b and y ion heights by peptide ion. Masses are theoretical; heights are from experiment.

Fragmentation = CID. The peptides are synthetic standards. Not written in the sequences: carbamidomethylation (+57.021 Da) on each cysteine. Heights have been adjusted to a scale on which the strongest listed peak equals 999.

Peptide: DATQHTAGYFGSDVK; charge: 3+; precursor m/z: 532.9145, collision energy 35
m/z: 181.108; Int: 8 = y3^2+ / m/z: 187.071; Int: 56 = b2 / m/z: 246.181; Int: 193 = y2 / m/z: 253.134; Int: 7 = y5^2+ / m/z: 277.122; Int: 4 = b5^2+
m/z: 288.119; Int: 26 = b3 / m/z: 326.669; Int: 278 = y6^2+ / m/z: 361.208; Int: 191 = y3 / m/z: 363.164; Int: 70 = b7^2+ / m/z: 391.675; Int: 26 = b8^2+
m/z: 408.200; Int: 107 = y7^2+ / m/z: 416.178; Int: 14 = b4 / m/z: 436.711; Int: 75 = y8^2+ / m/z: 448.240; Int: 70 = y4 / m/z: 472.230; Int: 21 = y9^2+
m/z: 473.207; Int: 341 = b9^2+ / m/z: 505.262; Int: 838 = y5 / m/z: 546.741; Int: 295 = b10^2+ / m/z: 553.237; Int: 23 = b5 / m/z: 575.252; Int: 57 = b11^2+
m/z: 591.283; Int: 82 = y11^2+ / m/z: 618.768; Int: 35 = b12^2+ / m/z: 652.330; Int: 581 = y6 / m/z: 654.284; Int: 34 = b6 / m/z: 655.312; Int: 158 = y12^2+
m/z: 676.281; Int: 254 = b13^2+ / m/z: 705.836; Int: 999 = y13^2+ / m/z: 725.321; Int: 115 = b7 / m/z: 725.815; Int: 115 = b14^2+ / m/z: 741.355; Int: 29 = y14^2+
m/z: 782.343; Int: 72 = b8 / m/z: 815.393; Int: 42 = y7 / m/z: 872.415; Int: 170 = y8 / m/z: 943.452; Int: 11 = y9 / m/z: 945.406; Int: 174 = b9
m/z: 1044.500; Int: 3 = y10 / m/z: 1092.474; Int: 5 = b10 / m/z: 1181.559; Int: 1 = y11 / m/z: 1351.555; Int: 1 = b13

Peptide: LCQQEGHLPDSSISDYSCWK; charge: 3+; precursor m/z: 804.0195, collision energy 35
m/z: 247.115; Int: 1 = y3^2+ / m/z: 274.122; Int: 49 = b2 / m/z: 290.631; Int: 2 = y4^2+ / m/z: 333.192; Int: 17 = y2 / m/z: 372.163; Int: 5 = y5^2+
m/z: 402.181; Int: 25 = b3 / m/z: 427.185; Int: 38 = b7^2+ / m/z: 473.192; Int: 15 = y7^2+ / m/z: 483.727; Int: 32 = b8^2+ / m/z: 493.223; Int: 48 = y3
m/z: 529.734; Int: 14 = y8^2+ / m/z: 530.239; Int: 32 = b4 / m/z: 532.253; Int: 13 = b9^2+ / m/z: 573.250; Int: 12 = y9^2+ / m/z: 580.255; Int: 137 = y4
m/z: 589.767; Int: 68 = b10^2+ / m/z: 616.766; Int: 14 = y10^2+ / m/z: 633.283; Int: 63 = b11^2+ / m/z: 659.282; Int: 200 = b5 / m/z: 674.280; Int: 7 = y11^2+
m/z: 676.799; Int: 145 = b12^2+ / m/z: 716.303; Int: 64 = b6 / m/z: 722.806; Int: 307 = y12^2+ / m/z: 733.341; Int: 128 = b13^2+ / m/z: 743.318; Int: 173 = y5
m/z: 776.857; Int: 122 = b14^2+ / m/z: 779.348; Int: 56 = y13^2+ / m/z: 834.370; Int: 126 = b15^2+ / m/z: 847.878; Int: 19 = y14^2+ / m/z: 853.362; Int: 59 = b7
m/z: 858.345; Int: 215 = y6 / m/z: 876.388; Int: 147 = y15^2+ / m/z: 915.902; Int: 37 = b16^2+ / m/z: 940.910; Int: 101 = y16^2+ / m/z: 945.377; Int: 999 = y7
m/z: 959.418; Int: 48 = b17^2+ / m/z: 966.446; Int: 187 = b8 / m/z: 1004.939; Int: 60 = y17^2+ / m/z: 1058.461; Int: 130 = y8 / m/z: 1063.499; Int: 10 = b9
m/z: 1068.968; Int: 348 = y18^2+ / m/z: 1132.473; Int: 63 = b19^2+ / m/z: 1145.493; Int: 66 = y9 / m/z: 1148.984; Int: 34 = y19^2+ / m/z: 1178.526; Int: 20 = b10
m/z: 1232.525; Int: 60 = y10 / m/z: 1265.558; Int: 14 = b11 / m/z: 1347.552; Int: 16 = y11 / m/z: 1352.590; Int: 29 = b12 / m/z: 1444.605; Int: 72 = y12
m/z: 1465.674; Int: 7 = b13 / m/z: 1552.706; Int: 1 = b14 / m/z: 1557.689; Int: 6 = y13 / m/z: 1667.733; Int: 1 = b15 / m/z: 1694.748; Int: 1 = y14
m/z: 1751.769; Int: 1 = y15 / m/z: 1830.796; Int: 1 = b16

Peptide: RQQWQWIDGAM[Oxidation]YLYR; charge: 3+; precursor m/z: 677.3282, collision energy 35
m/z: 207.116; Int: 2 = b3^2+ / m/z: 226.137; Int: 8 = y3^2+ / m/z: 285.167; Int: 17 = b2 / m/z: 300.156; Int: 28 = b4^2+ / m/z: 338.182; Int: 432 = y2
m/z: 364.185; Int: 40 = b5^2+ / m/z: 381.186; Int: 44 = y5^2+ / m/z: 413.226; Int: 65 = b3 / m/z: 416.705; Int: 21 = y6^2+ / m/z: 445.215; Int: 81 = y7^2+
m/z: 451.266; Int: 103 = y3 / m/z: 457.225; Int: 392 = b6^2+ / m/z: 502.729; Int: 229 = y8^2+ / m/z: 513.767; Int: 364 = b7^2+ / m/z: 559.271; Int: 111 = y9^2+
m/z: 571.281; Int: 240 = b8^2+ / m/z: 599.305; Int: 126 = b4 / m/z: 599.791; Int: 126 = b9^2+ / m/z: 614.330; Int: 174 = y4 / m/z: 635.310; Int: 234 = b10^2+
m/z: 652.311; Int: 120 = y10^2+ / m/z: 708.828; Int: 185 = b11^2+ / m/z: 716.340; Int: 38 = y11^2+ / m/z: 727.363; Int: 251 = b5 / m/z: 761.365; Int: 146 = y5
m/z: 790.359; Int: 187 = b12^2+ / m/z: 809.380; Int: 38 = y12^2+ / m/z: 832.402; Int: 115 = y6 / m/z: 846.901; Int: 999 = b13^2+ / m/z: 873.409; Int: 22 = y13^2+
m/z: 889.424; Int: 275 = y7 / m/z: 913.443; Int: 257 = b6 / m/z: 928.433; Int: 318 = b14^2+ / m/z: 937.438; Int: 3 = y14^2+ / m/z: 1004.451; Int: 633 = y8
m/z: 1026.527; Int: 119 = b7 / m/z: 1117.535; Int: 92 = y9 / m/z: 1141.554; Int: 39 = b8 / m/z: 1198.575; Int: 9 = b9 / m/z: 1269.612; Int: 11 = b10
m/z: 1303.614; Int: 37 = y10 / m/z: 1416.648; Int: 2 = b11

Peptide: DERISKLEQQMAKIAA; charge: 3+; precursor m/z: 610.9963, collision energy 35
m/z: 201.093; Int: 43 = b3^2+ / m/z: 237.158; Int: 6 = y5^2+ / m/z: 245.077; Int: 11 = b2 / m/z: 274.176; Int: 36 = y3 / m/z: 301.151; Int: 6 = b5^2+
m/z: 365.198; Int: 14 = b6^2+ / m/z: 401.178; Int: 53 = b3 / m/z: 402.271; Int: 65 = y4 / m/z: 421.740; Int: 74 = b7^2+ / m/z: 430.737; Int: 16 = y8^2+
m/z: 473.308; Int: 86 = y5 / m/z: 486.261; Int: 86 = b8^2+ / m/z: 495.258; Int: 27 = y9^2+ / m/z: 514.262; Int: 119 = b4 / m/z: 550.291; Int: 87 = b9^2+
m/z: 551.800; Int: 276 = y10^2+ / m/z: 601.294; Int: 170 = b5 / m/z: 604.349; Int: 32 = y6 / m/z: 614.320; Int: 30 = b10^2+ / m/z: 615.847; Int: 22 = y11^2+
m/z: 659.363; Int: 48 = y12^2+ / m/z: 679.840; Int: 118 = b11^2+ / m/z: 715.359; Int: 376 = b12^2+ / m/z: 715.905; Int: 376 = y13^2+ / m/z: 729.389; Int: 125 = b6
m/z: 732.407; Int: 87 = y7 / m/z: 779.406; Int: 999 = b13^2+ / m/z: 835.948; Int: 500 = b14^2+ / m/z: 842.473; Int: 98 = b7 / m/z: 858.477; Int: 30 = y15^2+
m/z: 860.466; Int: 61 = y8 / m/z: 871.467; Int: 195 = b15^2+ / m/z: 971.516; Int: 72 = b8 / m/z: 989.508; Int: 15 = y9 / m/z: 1099.574; Int: 21 = b9
m/z: 1102.593; Int: 9 = y10 / m/z: 1227.633; Int: 9 = b10 / m/z: 1358.673; Int: 2 = b11 / m/z: 1429.710; Int: 2 = b12 / m/z: 1430.804; Int: 2 = y13

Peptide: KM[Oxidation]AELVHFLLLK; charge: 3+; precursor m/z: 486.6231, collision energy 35
m/z: 138.572; Int: 1 = b2^2+ / m/z: 147.113; Int: 73 = y1 / m/z: 174.091; Int: 1 = b3^2+ / m/z: 187.144; Int: 3 = y3^2+ / m/z: 238.612; Int: 3 = b4^2+
m/z: 260.197; Int: 96 = y2 / m/z: 276.138; Int: 14 = b2 / m/z: 295.154; Int: 6 = b5^2+ / m/z: 317.220; Int: 5 = y5^2+ / m/z: 344.689; Int: 3 = b6^2+
m/z: 347.175; Int: 6 = b3 / m/z: 373.281; Int: 85 = y3 / m/z: 385.750; Int: 884 = y6^2+ / m/z: 413.218; Int: 452 = b7^2+ / m/z: 435.284; Int: 74 = y7^2+
m/z: 476.217; Int: 60 = b4 / m/z: 486.365; Int: 4 = y4 / m/z: 486.752; Int: 4 = b8^2+ / m/z: 491.826; Int: 106 = y8^2+ / m/z: 543.294; Int: 415 = b9^2+
m/z: 556.347; Int: 27 = y9^2+ / m/z: 589.301; Int: 186 = b5 / m/z: 591.866; Int: 470 = y10^2+ / m/z: 599.836; Int: 460 = b10^2+ / m/z: 633.433; Int: 924 = y5
m/z: 656.378; Int: 498 = b11^2+ / m/z: 665.384; Int: 999 = y11^2+ / m/z: 688.370; Int: 365 = b6 / m/z: 770.492; Int: 328 = y6 / m/z: 825.429; Int: 26 = b7
m/z: 869.561; Int: 46 = y7 / m/z: 972.497; Int: 6 = b8 / m/z: 982.645; Int: 26 = y8 / m/z: 1085.581; Int: 6 = b9 / m/z: 1111.687; Int: 12 = y9
m/z: 1182.724; Int: 5 = y10 / m/z: 1198.665; Int: 6 = b10

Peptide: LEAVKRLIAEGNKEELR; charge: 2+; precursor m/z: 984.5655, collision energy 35
m/z: 288.203; Int: 50 = y2 / m/z: 314.171; Int: 14 = b3 / m/z: 413.239; Int: 10 = b4 / m/z: 417.246; Int: 50 = y3 / m/z: 523.267; Int: 10 = y9^2+
m/z: 541.334; Int: 5 = b5 / m/z: 546.288; Int: 18 = y4 / m/z: 562.345; Int: 1 = b10^2+ / m/z: 636.351; Int: 4 = y11^2+ / m/z: 674.383; Int: 32 = y5
m/z: 697.436; Int: 58 = b6 / m/z: 711.925; Int: 21 = b13^2+ / m/z: 714.402; Int: 49 = y12^2+ / m/z: 776.446; Int: 28 = b14^2+ / m/z: 778.449; Int: 22 = y13^2+
m/z: 788.426; Int: 19 = y6 / m/z: 810.520; Int: 35 = b7 / m/z: 827.984; Int: 31 = y14^2+ / m/z: 840.968; Int: 48 = b15^2+ / m/z: 845.448; Int: 379 = y7
m/z: 863.502; Int: 999 = y15^2+ / m/z: 897.510; Int: 68 = b16^2+ / m/z: 923.604; Int: 68 = b8 / m/z: 928.023; Int: 13 = y16^2+ / m/z: 974.490; Int: 23 = y8
m/z: 994.641; Int: 49 = b9 / m/z: 1045.527; Int: 114 = y9 / m/z: 1123.683; Int: 284 = b10 / m/z: 1158.611; Int: 104 = y10 / m/z: 1180.705; Int: 22 = b11
m/z: 1271.695; Int: 190 = y11 / m/z: 1294.748; Int: 44 = b12 / m/z: 1422.843; Int: 55 = b13 / m/z: 1427.797; Int: 5 = y12 / m/z: 1551.885; Int: 94 = b14
m/z: 1555.891; Int: 2 = y13 / m/z: 1680.928; Int: 178 = b15 / m/z: 1794.012; Int: 69 = b16

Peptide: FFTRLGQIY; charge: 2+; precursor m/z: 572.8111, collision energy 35
m/z: 182.081; Int: 125 = y1 / m/z: 295.144; Int: 346 = b2 / m/z: 295.165; Int: 346 = y2 / m/z: 333.192; Int: 1 = b5^2+ / m/z: 361.703; Int: 3 = b6^2+
m/z: 375.219; Int: 1 = y6^2+ / m/z: 396.192; Int: 38 = b3 / m/z: 423.224; Int: 50 = y3 / m/z: 425.732; Int: 111 = b7^2+ / m/z: 425.743; Int: 111 = y7^2+
m/z: 480.245; Int: 40 = y4 / m/z: 482.274; Int: 754 = b8^2+ / m/z: 499.277; Int: 22 = y8^2+ / m/z: 552.293; Int: 154 = b4 / m/z: 593.329; Int: 72 = y5
m/z: 665.377; Int: 141 = b5 / m/z: 722.398; Int: 110 = b6 / m/z: 749.430; Int: 74 = y6 / m/z: 850.457; Int: 999 = b7 / m/z: 850.478; Int: 999 = y7
m/z: 963.541; Int: 367 = b8 / m/z: 997.547; Int: 16 = y8

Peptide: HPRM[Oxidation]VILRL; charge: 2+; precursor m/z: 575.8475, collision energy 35
m/z: 235.119; Int: 154 = b2 / m/z: 269.631; Int: 17 = b4^2+ / m/z: 288.203; Int: 41 = y2 / m/z: 307.223; Int: 8 = y5^2+ / m/z: 319.166; Int: 14 = b5^2+
m/z: 391.220; Int: 57 = b3 / m/z: 401.287; Int: 38 = y3 / m/z: 432.250; Int: 65 = b7^2+ / m/z: 458.792; Int: 536 = y7^2+ / m/z: 507.318; Int: 285 = y8^2+
m/z: 510.300; Int: 999 = b8^2+ / m/z: 514.371; Int: 144 = y4 / m/z: 538.255; Int: 60 = b4 / m/z: 613.440; Int: 53 = y5 / m/z: 637.324; Int: 41 = b5
m/z: 750.408; Int: 19 = b6 / m/z: 760.475; Int: 66 = y6 / m/z: 863.492; Int: 52 = b7 / m/z: 916.576; Int: 41 = y7 / m/z: 1013.629; Int: 2 = y8
m/z: 1019.593; Int: 24 = b8

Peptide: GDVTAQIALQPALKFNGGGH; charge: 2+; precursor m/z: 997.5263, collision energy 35
m/z: 327.141; Int: 87 = y4 / m/z: 373.172; Int: 37 = b4 / m/z: 441.184; Int: 96 = y5 / m/z: 444.209; Int: 70 = b5 / m/z: 499.264; Int: 21 = y10^2+
m/z: 563.294; Int: 33 = y11^2+ / m/z: 572.267; Int: 138 = b6 / m/z: 588.253; Int: 400 = y6 / m/z: 655.354; Int: 75 = y13^2+ / m/z: 685.352; Int: 360 = b7
m/z: 716.347; Int: 570 = y7 / m/z: 756.389; Int: 420 = b8 / m/z: 775.926; Int: 110 = y15^2+ / m/z: 777.438; Int: 112 = b15^2+ / m/z: 811.444; Int: 272 = y16^2+
m/z: 829.432; Int: 612 = y8 / m/z: 834.459; Int: 165 = b16^2+ / m/z: 861.968; Int: 314 = y17^2+ / m/z: 862.970; Int: 112 = b17^2+ / m/z: 869.473; Int: 610 = b9
m/z: 891.481; Int: 144 = b18^2+ / m/z: 900.469; Int: 226 = y9 / m/z: 911.502; Int: 774 = y18^2+ / m/z: 919.992; Int: 328 = b19^2+ / m/z: 969.016; Int: 363 = y19^2+
m/z: 1094.584; Int: 84 = b11 / m/z: 1125.580; Int: 372 = y11 / m/z: 1165.621; Int: 388 = b12 / m/z: 1238.664; Int: 688 = y12 / m/z: 1278.705; Int: 206 = b13
m/z: 1309.701; Int: 999 = y13 / m/z: 1406.800; Int: 74 = b14 / m/z: 1422.785; Int: 284 = y14 / m/z: 1550.844; Int: 85 = y15 / m/z: 1553.869; Int: 55 = b15
m/z: 1621.881; Int: 20 = y16 / m/z: 1667.911; Int: 191 = b16 / m/z: 1722.929; Int: 38 = y17 / m/z: 1724.933; Int: 63 = b17 / m/z: 1781.954; Int: 23 = b18
m/z: 1821.997; Int: 50 = y18 / m/z: 1838.976; Int: 219 = b19

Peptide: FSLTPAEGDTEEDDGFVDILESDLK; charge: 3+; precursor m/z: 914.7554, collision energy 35
m/z: 260.197; Int: 5 = y2 / m/z: 296.153; Int: 5 = y5^2+ / m/z: 348.192; Int: 4 = b3 / m/z: 375.224; Int: 44 = y3 / m/z: 449.239; Int: 56 = b4
m/z: 462.256; Int: 97 = y4 / m/z: 516.285; Int: 999 = y9^2+ / m/z: 546.292; Int: 37 = b5 / m/z: 591.298; Int: 208 = y5 / m/z: 617.329; Int: 30 = b6
m/z: 618.330; Int: 31 = y11^2+ / m/z: 704.383; Int: 307 = y6 / m/z: 733.357; Int: 29 = y13^2+ / m/z: 746.372; Int: 84 = b7 / m/z: 797.878; Int: 74 = y14^2+
m/z: 803.393; Int: 20 = b8 / m/z: 817.467; Int: 144 = y7 / m/z: 862.399; Int: 32 = y15^2+ / m/z: 932.494; Int: 587 = y8 / m/z: 970.436; Int: 17 = y17^2+
m/z: 998.947; Int: 40 = y18^2+ / m/z: 1019.468; Int: 17 = b10 / m/z: 1031.562; Int: 453 = y9 / m/z: 1063.468; Int: 54 = y19^2+ / m/z: 1147.513; Int: 95 = y21^2+
m/z: 1148.511; Int: 38 = b11 / m/z: 1178.630; Int: 61 = y10 / m/z: 1198.037; Int: 49 = y22^2+ / m/z: 1235.652; Int: 57 = y11 / m/z: 1254.579; Int: 30 = y23^2+
m/z: 1277.553; Int: 13 = b12 / m/z: 1298.095; Int: 11 = y24^2+ / m/z: 1350.679; Int: 34 = y12 / m/z: 1392.580; Int: 10 = b13 / m/z: 1465.706; Int: 21 = y13
m/z: 1507.607; Int: 8 = b14 / m/z: 1564.629; Int: 7 = b15 / m/z: 1594.748; Int: 8 = y14 / m/z: 1711.697; Int: 2 = b16 / m/z: 1723.791; Int: 1 = y15
m/z: 1810.765; Int: 3 = b17

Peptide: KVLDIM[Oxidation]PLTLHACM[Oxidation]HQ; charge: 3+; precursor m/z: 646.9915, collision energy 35
m/z: 216.089; Int: 2 = y3^2+ / m/z: 228.171; Int: 5 = b2 / m/z: 284.135; Int: 6 = y2 / m/z: 285.186; Int: 2 = b5^2+ / m/z: 296.104; Int: 1 = y4^2+
m/z: 341.255; Int: 9 = b3 / m/z: 358.704; Int: 4 = b6^2+ / m/z: 400.152; Int: 17 = y6^2+ / m/z: 407.231; Int: 5 = b7^2+ / m/z: 431.171; Int: 6 = y3
m/z: 456.282; Int: 27 = b4 / m/z: 463.773; Int: 8 = b8^2+ / m/z: 507.218; Int: 8 = y8^2+ / m/z: 514.296; Int: 10 = b9^2+ / m/z: 563.760; Int: 7 = y9^2+
m/z: 569.366; Int: 8 = b5 / m/z: 591.201; Int: 25 = y4 / m/z: 612.287; Int: 41 = y10^2+ / m/z: 639.368; Int: 24 = b11^2+ / m/z: 662.238; Int: 22 = y5
m/z: 674.886; Int: 12 = b12^2+ / m/z: 685.804; Int: 28 = y11^2+ / m/z: 716.401; Int: 18 = b6 / m/z: 742.346; Int: 58 = y12^2+ / m/z: 754.902; Int: 11 = b13^2+
m/z: 799.297; Int: 60 = y6 / m/z: 799.860; Int: 60 = y13^2+ / m/z: 813.454; Int: 16 = b7 / m/z: 828.419; Int: 6 = b14^2+ / m/z: 856.402; Int: 202 = y14^2+
m/z: 896.949; Int: 999 = b15^2+ / m/z: 905.936; Int: 187 = y15^2+ / m/z: 912.381; Int: 9 = y7 / m/z: 926.538; Int: 7 = b8 / m/z: 1013.429; Int: 15 = y8
m/z: 1027.586; Int: 8 = b9 / m/z: 1126.513; Int: 2 = y9 / m/z: 1140.670; Int: 7 = b10 / m/z: 1223.566; Int: 12 = y10 / m/z: 1348.766; Int: 1 = b12
m/z: 1370.601; Int: 1 = y11

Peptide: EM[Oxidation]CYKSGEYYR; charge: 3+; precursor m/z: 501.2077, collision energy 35
m/z: 169.595; Int: 29 = y2^2+ / m/z: 175.119; Int: 160 = y1 / m/z: 251.126; Int: 99 = y3^2+ / m/z: 277.085; Int: 58 = b2 / m/z: 315.648; Int: 49 = y4^2+
m/z: 338.182; Int: 246 = y2 / m/z: 344.158; Int: 115 = y5^2+ / m/z: 387.674; Int: 725 = y6^2+ / m/z: 451.722; Int: 802 = y7^2+ / m/z: 501.189; Int: 48 = b8^2+
m/z: 501.246; Int: 48 = y3 / m/z: 533.254; Int: 355 = y8^2+ / m/z: 600.179; Int: 72 = b4 / m/z: 613.269; Int: 999 = y9^2+ / m/z: 630.288; Int: 237 = y4
m/z: 664.252; Int: 16 = b10^2+ / m/z: 687.310; Int: 388 = y5 / m/z: 728.274; Int: 43 = b5 / m/z: 774.342; Int: 285 = y6 / m/z: 815.306; Int: 16 = b6
m/z: 872.328; Int: 18 = b7 / m/z: 902.437; Int: 4 = y7

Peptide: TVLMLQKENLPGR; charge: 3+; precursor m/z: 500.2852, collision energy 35
m/z: 165.100; Int: 4 = y3^2+ / m/z: 175.119; Int: 54 = y1 / m/z: 201.123; Int: 133 = b2 / m/z: 232.140; Int: 5 = y2 / m/z: 278.664; Int: 6 = y5^2+
m/z: 314.207; Int: 51 = b3 / m/z: 329.193; Int: 147 = y3 / m/z: 407.233; Int: 60 = y7^2+ / m/z: 407.746; Int: 60 = b7^2+ / m/z: 442.277; Int: 156 = y4
m/z: 445.248; Int: 49 = b4 / m/z: 471.262; Int: 100 = y8^2+ / m/z: 472.268; Int: 178 = b8^2+ / m/z: 527.804; Int: 142 = y9^2+ / m/z: 529.289; Int: 49 = b9^2+
m/z: 556.320; Int: 57 = y5 / m/z: 558.332; Int: 45 = b5 / m/z: 585.831; Int: 103 = b10^2+ / m/z: 593.324; Int: 163 = y10^2+ / m/z: 634.358; Int: 15 = b11^2+
m/z: 649.866; Int: 999 = y11^2+ / m/z: 662.868; Int: 48 = b12^2+ / m/z: 685.363; Int: 139 = y6 / m/z: 686.391; Int: 79 = b6 / m/z: 699.400; Int: 19 = y12^2+
m/z: 813.458; Int: 14 = y7 / m/z: 814.486; Int: 10 = b7 / m/z: 941.516; Int: 1 = y8 / m/z: 943.528; Int: 3 = b8 / m/z: 1057.571; Int: 6 = b9
m/z: 1170.655; Int: 3 = b10